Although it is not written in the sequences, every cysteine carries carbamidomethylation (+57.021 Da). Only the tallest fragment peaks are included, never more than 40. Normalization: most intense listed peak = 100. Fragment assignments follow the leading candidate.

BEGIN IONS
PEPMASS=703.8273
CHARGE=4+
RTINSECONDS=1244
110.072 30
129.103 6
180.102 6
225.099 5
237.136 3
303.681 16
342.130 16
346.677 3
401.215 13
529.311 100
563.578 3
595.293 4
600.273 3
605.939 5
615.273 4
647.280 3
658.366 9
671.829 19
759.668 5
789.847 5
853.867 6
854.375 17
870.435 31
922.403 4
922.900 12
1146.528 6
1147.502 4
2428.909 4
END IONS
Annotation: y4 at 529.311, y7 +PED at 870.435, b2 +HS at 225.099, b5 +NQK at 595.293, b6²⁺ +P at 346.677, b14²⁺ at 789.847, b15²⁺ +Q at 853.867, b16²⁺ +H at 922.403, b16³⁺ at 615.273, y1-H2O at 129.103, int HV at 237.136, int PED at 342.130, immonium H at 110.072
Peptide matches:
1. HSNQKPSETSTDEHQHVPEDPREK - 90%
Modified residues: none | Molecular formula: C115H178N38O45 | Monoisotopic mass: 2811.2808 Da | Error: -0.3 ppm | Bonds covered: 8 of 23 | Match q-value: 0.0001 | Protein's organism: Homo sapiens

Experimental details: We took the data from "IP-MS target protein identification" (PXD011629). Sample conditions: material: SDS-PAGE gel band of immunoprecipitate; treatment: immunoprecipitation with monoclonal antibody; extract: antibody pull-down, in-gel digest. Proteins were digested with trypsin. The technique used to fragment the peptides was HCD.